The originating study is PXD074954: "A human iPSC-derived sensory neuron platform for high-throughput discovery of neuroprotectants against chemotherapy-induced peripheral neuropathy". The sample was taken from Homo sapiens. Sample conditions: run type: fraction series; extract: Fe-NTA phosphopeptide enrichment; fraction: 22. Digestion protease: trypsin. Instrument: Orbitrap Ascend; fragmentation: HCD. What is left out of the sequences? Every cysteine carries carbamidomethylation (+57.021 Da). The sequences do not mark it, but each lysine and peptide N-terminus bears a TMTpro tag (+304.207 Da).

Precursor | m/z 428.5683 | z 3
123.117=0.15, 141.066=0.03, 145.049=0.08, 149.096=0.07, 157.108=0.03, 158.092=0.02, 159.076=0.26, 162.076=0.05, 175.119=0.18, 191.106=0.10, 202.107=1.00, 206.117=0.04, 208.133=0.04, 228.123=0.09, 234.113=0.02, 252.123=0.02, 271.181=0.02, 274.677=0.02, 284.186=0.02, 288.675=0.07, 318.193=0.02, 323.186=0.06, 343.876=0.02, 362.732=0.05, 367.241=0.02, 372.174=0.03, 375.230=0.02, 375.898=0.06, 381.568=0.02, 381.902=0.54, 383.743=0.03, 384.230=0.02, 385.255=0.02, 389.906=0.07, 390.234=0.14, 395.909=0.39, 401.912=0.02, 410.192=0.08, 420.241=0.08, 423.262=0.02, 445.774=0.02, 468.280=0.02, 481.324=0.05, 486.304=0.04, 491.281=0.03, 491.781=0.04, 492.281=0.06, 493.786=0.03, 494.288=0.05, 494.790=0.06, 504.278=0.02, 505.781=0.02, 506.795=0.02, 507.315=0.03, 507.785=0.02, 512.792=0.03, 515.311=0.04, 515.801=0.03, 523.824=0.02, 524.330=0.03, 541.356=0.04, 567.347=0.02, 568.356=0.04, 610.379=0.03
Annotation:
395.909 parent-H3PO4+++
175.119 y1
420.241 b1
288.675 b2++
323.186 b3-H3PO4++
541.356 y4
372.174 b3++
383.743 y6-H3PO4++
157.108 y1-H2O
610.379 y5-H3PO4
524.330 y4-NH3
271.181 y4++
158.092 y1-NH3
Best match: DRS[Phospho]PLRR
Match probability: 90%
PTMs: phosphorylation on S3
Chemical formula: C44[13C]7H92N17[15N]2O17P
Precursor error: -0.1 ppm
Explained intensity: 21%
Backbone bonds with an ion: 4 of 6
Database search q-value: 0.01
Precursor neutral mass: 1282.683 Da
Residues the ladder does not order: P4-R6